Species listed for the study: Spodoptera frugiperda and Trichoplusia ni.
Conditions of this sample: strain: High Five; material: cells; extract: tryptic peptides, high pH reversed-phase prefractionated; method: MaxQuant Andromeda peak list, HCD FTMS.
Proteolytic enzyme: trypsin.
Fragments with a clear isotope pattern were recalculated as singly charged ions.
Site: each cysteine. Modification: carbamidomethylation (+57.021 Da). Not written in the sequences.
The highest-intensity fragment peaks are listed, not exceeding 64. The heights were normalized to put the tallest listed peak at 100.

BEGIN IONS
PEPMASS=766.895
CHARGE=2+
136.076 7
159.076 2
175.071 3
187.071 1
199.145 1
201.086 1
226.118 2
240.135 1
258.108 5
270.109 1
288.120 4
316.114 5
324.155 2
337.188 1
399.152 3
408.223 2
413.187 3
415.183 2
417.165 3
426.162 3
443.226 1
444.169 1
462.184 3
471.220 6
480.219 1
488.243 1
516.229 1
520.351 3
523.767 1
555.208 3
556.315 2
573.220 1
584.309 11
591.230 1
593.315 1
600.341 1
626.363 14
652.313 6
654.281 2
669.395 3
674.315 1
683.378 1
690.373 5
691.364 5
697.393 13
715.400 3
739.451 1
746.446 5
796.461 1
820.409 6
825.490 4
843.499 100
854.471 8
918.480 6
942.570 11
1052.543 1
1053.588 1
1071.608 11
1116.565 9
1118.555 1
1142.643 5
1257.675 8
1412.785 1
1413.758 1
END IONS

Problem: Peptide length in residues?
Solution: It contains 14 residues.

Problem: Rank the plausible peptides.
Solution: SSTN[+0.9840]AEVPPEFLIK
Confidence: 99%

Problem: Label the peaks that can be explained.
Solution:
159.076  internal N[+0.9840]A-CO
175.071  b2
187.071  internal N[+0.9840]A
201.086  internal AE
258.108  b3-H2O
270.109  internal TN[+0.9840]A-H2O
288.120  internal TN[+0.9840]A
316.114  internal N[+0.9840]AE
324.155  internal PPE
415.183  internal N[+0.9840]AEV
417.165  internal TN[+0.9840]AE
444.169  b5-H2O
462.184  b5
520.351  y4
573.220  b6-H2O
584.309  internal PPEFL
591.230  b6
600.341  internal PEFLI
697.393  internal PPEFLI
746.446  y6
825.490  y7-H2O
843.499  y7
942.570  y8
1053.588  y9-H2O
1071.608  y9
1142.643  y10
1257.675  y11

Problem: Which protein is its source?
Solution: eIF-4F 25 kDa subunit (LOC113502271, A0A7E5WFT9, Trichoplusia ni), residues 19 to 32.